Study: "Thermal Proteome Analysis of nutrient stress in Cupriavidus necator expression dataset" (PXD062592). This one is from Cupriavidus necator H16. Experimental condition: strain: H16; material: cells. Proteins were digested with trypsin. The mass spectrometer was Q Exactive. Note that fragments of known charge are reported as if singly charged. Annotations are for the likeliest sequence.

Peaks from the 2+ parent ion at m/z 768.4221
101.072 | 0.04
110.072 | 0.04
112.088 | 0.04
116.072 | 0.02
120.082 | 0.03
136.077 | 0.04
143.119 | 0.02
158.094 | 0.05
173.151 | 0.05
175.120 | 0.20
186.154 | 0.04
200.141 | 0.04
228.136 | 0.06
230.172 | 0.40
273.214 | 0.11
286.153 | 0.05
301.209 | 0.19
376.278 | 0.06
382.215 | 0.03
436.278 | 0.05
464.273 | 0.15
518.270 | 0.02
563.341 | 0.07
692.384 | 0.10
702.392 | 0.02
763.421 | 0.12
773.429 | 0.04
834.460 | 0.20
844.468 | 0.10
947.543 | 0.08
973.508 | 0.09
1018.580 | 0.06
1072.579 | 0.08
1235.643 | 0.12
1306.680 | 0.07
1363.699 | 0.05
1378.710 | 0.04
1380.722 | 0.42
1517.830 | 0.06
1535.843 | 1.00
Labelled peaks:
- 175.120: y1
- 518.270: y4
- 702.392: y6
- 773.429: y7
- 844.468: y8
- 973.508: y9
- 1072.579: y10
- 1235.643: y11
- 301.209: b1
- 464.273: b2
- 563.341: b3
- 692.384: b4
- 763.421: b5
- 834.460: b6
- 947.543: b7
- 1018.580: b8
- 158.094: y1-NH3
- 286.153: y2-NH3
- 273.214: a1
- 436.278: a2
- 1535.843: p
- 101.072: imm. Q
- 112.088: imm. R-NH3
- 136.077: imm. Y
- 230.172: tag ion
Candidate: [+229.1629]-AYVEAALASQQR, probability 0.99
Chemical formula: C64[13C]4H111N18[15N]O21; Mass error: -0.6 ppm; Organism: Cupriavidus necator; Neutral mass: 1534.830 Da; Stretches of unproven order: S9-Q11